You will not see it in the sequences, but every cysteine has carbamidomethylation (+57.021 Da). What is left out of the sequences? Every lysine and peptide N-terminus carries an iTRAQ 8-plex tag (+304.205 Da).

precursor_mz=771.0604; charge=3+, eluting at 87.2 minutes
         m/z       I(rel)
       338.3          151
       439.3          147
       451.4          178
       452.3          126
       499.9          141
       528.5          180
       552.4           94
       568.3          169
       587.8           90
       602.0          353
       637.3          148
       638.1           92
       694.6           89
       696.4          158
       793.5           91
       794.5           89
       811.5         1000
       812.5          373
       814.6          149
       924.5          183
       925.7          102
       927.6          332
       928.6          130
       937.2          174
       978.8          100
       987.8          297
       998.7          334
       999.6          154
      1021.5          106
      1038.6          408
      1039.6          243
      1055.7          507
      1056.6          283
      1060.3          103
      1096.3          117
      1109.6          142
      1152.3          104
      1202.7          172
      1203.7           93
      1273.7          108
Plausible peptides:
  FFNTLAGFANIDQETYR [99%]
PTMs: only the fixed ones | Chemical formula: C99[13C]7H155N26[15N]O31 | Error: +0.3 ppm | Backbone bonds with an ion: 12 of 16 | Precursor neutral mass: 2310.159 Da
Fragment ions:
338.3  y2
439.3  y3
499.9  b6(2+)
568.3  y4
602.0  b8(2+)
694.6  b10(2+)
696.4  y5
793.5  y6-18
811.5  y6
812.5  y6+i
814.6  b4
924.5  y7
925.7  y7+i
927.6  b5
928.6  b5+i
937.2  b14(2+)
987.8  b15(2+)
998.7  b6
999.6  b6+i
1021.5  y8-17
1038.6  y8
1039.6  y8+i
1055.7  b7
1056.6  b7+i
1060.3  b16-18(2+)
1109.6  y9
1202.7  b8
1203.7  b8+i
1273.7  b9

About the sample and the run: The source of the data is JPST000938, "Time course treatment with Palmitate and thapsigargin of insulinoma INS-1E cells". Taxon: Rattus rattus. Experimental condition: material: INS-1E insulinoma cells; strain: INS-1E. The proteins underwent trypsin digestion. Instrument and fragmentation method: LTQ Orbitrap Velos, CID. Fragment masses are of low resolution, good to about 0.5 m/z.